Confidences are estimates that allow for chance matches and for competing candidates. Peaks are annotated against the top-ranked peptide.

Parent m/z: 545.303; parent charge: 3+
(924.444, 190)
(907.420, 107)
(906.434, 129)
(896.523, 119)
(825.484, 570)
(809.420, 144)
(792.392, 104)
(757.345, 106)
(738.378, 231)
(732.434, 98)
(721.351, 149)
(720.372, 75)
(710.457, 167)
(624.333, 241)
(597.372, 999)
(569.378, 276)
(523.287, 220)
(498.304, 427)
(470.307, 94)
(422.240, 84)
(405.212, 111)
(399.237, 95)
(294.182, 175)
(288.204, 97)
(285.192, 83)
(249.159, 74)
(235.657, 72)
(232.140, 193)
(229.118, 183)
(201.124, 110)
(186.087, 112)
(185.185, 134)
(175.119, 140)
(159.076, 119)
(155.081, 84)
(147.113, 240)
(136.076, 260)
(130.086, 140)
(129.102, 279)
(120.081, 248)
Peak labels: immonium F at 120.081; y1-18 at 129.102; y1-17 at 130.086; y1 at 147.113; internal AN at 186.087; internal EV-28 at 201.124; internal EV at 229.118; y2 at 294.182; b3 at 399.237; y7^2 at 405.212; y3 at 422.240; a4 at 470.307; b4 at 498.304; y4 at 523.287; a5 at 569.378; b5 at 597.372; y5 at 624.333; b6 at 710.457; y6-18 at 720.372; y6-17 at 721.351; y6 at 738.378; y7-17 at 792.392; y7 at 809.420; b7 at 825.484; b8 at 896.523; y8-18 at 906.434; y8-17 at 907.420; y8 at 924.444
Proposed peptide: LREVVLDANTTQFK [99%]
PTMs: none; Chemical formula: C72H120N20O23; Monoisotopic mass: 1632.8835 Da; Explained intensity: 80%; Cleavages seen: 11 of 13; Protein match: 1-phosphatidylinositol 4,5-bisphosphate phosphodiesterase beta-3 (PLCB3, Q01970); Precursor neutral mass: 1632.887 Da

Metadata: Organism: Homo sapiens. Sample conditions: material: high-grade serous ovarian tumour tissue; clinical group: high-grade serous ovarian cancer. Protein digestion was performed with trypsin. Fragmentation mode: HCD.